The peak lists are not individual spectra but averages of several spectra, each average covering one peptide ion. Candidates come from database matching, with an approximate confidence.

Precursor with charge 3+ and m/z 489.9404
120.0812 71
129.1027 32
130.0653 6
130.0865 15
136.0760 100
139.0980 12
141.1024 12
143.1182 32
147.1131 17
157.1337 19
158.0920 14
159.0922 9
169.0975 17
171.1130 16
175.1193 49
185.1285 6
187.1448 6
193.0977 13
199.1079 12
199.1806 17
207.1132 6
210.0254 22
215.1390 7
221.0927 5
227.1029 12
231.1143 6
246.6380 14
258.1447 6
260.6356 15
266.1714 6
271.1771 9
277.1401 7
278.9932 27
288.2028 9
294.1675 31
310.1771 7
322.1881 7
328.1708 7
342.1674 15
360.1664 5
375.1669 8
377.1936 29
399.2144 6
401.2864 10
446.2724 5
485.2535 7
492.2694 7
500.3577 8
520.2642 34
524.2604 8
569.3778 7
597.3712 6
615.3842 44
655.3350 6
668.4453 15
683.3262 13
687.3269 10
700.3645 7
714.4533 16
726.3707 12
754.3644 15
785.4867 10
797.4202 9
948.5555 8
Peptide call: RHPEYAVS(+27.99)VLLR (prob. 99%)
PTMs: formylation on S8; Calculated mass: 1466.7994 Da; Matched intensity: 52%
Peak labels:
136.0760 → imm. Y
143.1182 → int AV-CO
158.0920 → y1-NH3
171.1130 → int AV
175.1193 → y1
199.1079 → int PE-CO
227.1029 → int PE
260.6356 → b4 2+
266.1714 → a2
271.1771 → y2-NH3
277.1401 → b2-NH3
288.2028 → y2
294.1675 → b2
342.1674 → b5 2+
401.2864 → y3
492.2694 → a4
500.3577 → y4
520.2642 → b4
597.3712 → y5-H2O
615.3842 → y5
655.3350 → a5
683.3262 → b5
714.4533 → y6
726.3707 → a6
754.3644 → b6
785.4867 → y7
948.5555 → y8

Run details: Origin (species): Escherichia coli. Method used for fragmentation: HCD.